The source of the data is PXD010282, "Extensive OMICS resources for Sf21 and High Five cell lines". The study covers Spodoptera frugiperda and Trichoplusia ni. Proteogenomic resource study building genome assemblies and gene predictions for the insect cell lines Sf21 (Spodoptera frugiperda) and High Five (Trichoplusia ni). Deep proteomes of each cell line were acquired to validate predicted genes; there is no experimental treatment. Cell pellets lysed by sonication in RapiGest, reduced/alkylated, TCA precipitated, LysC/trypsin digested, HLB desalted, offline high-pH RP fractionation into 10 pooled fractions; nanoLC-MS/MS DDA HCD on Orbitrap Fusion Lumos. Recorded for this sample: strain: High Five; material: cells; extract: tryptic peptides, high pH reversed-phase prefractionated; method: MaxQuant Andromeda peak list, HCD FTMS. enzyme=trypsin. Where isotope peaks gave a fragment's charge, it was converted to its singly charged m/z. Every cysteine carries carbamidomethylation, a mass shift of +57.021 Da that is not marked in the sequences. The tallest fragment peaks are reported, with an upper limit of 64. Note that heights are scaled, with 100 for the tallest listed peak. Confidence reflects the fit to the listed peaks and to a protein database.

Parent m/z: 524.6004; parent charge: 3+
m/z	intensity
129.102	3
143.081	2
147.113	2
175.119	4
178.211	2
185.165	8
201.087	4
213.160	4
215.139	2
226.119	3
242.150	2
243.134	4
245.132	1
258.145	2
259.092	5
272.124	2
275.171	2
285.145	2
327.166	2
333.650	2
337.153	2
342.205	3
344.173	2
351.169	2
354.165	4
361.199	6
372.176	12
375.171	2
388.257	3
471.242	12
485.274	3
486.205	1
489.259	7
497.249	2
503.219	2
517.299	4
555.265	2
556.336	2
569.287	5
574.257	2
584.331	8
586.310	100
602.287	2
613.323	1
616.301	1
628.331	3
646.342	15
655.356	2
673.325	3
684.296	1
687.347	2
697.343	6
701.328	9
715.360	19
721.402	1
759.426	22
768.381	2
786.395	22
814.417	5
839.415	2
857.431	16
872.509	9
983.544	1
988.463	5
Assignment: VIEELMAAEPQWR, 99%
Mods: none
Mass error: -1.3 ppm
Intensity explained: 66%
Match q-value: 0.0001
Fragment annotation: 586.310 y4; 786.395 precursor(2+); 715.360 b6; 471.242 b4; 372.176 internal-IEE; 584.331 b5; 185.165 a2; 489.259 y3; 361.199 y2; 697.343 y5-H2O; 259.092 internal-EE; 569.287 y4-NH3; 988.463 y8; 354.165 internal-IEE-H2O; 213.160 b2; 175.119 y1; 243.134 internal-IE; 201.087 internal-AE; 226.119 internal-PQ; 342.205 b3; 143.081 internal-AA; 839.415 y7-H2O; 556.336 a5; 344.173 y2-NH3; 503.219 internal-EELM; 285.145 y4-NH3(2+); 272.124 internal-AAE; 215.139 internal-IE-CO; 245.132 y3(2+)